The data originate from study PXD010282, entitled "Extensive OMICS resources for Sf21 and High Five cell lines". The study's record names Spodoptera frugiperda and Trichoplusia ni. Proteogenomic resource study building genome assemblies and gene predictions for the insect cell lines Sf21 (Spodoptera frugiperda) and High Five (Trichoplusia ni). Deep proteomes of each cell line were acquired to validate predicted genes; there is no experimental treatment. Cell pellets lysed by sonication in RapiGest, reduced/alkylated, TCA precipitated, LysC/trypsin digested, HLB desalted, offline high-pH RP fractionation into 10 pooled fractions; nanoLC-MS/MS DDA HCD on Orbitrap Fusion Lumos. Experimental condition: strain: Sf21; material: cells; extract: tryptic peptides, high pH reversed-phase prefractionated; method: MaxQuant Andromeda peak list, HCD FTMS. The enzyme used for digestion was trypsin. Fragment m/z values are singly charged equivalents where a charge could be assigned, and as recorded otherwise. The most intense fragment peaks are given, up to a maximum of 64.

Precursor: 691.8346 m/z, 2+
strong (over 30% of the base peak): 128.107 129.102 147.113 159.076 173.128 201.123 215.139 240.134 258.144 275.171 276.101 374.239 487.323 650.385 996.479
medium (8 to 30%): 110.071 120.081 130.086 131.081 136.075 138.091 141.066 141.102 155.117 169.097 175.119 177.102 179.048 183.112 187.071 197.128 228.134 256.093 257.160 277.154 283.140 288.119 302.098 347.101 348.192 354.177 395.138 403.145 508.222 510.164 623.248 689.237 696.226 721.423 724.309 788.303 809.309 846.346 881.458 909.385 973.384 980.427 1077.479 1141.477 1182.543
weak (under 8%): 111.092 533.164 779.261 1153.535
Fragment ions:
147.113 y1
275.171 y2
374.239 y3
487.323 y4
650.385 y5
721.423 y6
881.458 y7
996.479 y8
1182.543 y10
201.123 b2
258.144 b3
129.102 y1-H2O
130.086 y1-NH3
257.160 y2-H2O
183.112 b2-H2O
240.134 b3-H2O
173.128 a2
131.081 int. TG-CO
141.066 int. TG-H2O
159.076 int. TG
187.071 int. GE
228.134 int. VQ
277.154 int. YI
288.119 int. TGE
302.098 int. GED
347.101 int. DC[+57.0215]A
348.192 int. AYI
395.138 int. C[+57.0215]AY
403.145 int. TGED
508.222 int. C[+57.0215]AYI
510.164 int. DC[+57.0215]AY
136.075 Y immonium
ID: VTGEDC[+57.0215]AYIVQK [99%]
Calculated monoisotopic mass: 1381.6548 Da
Matched intensity: 65%
Bonds covered: 10 of 11
Order taken from the database: V1-T2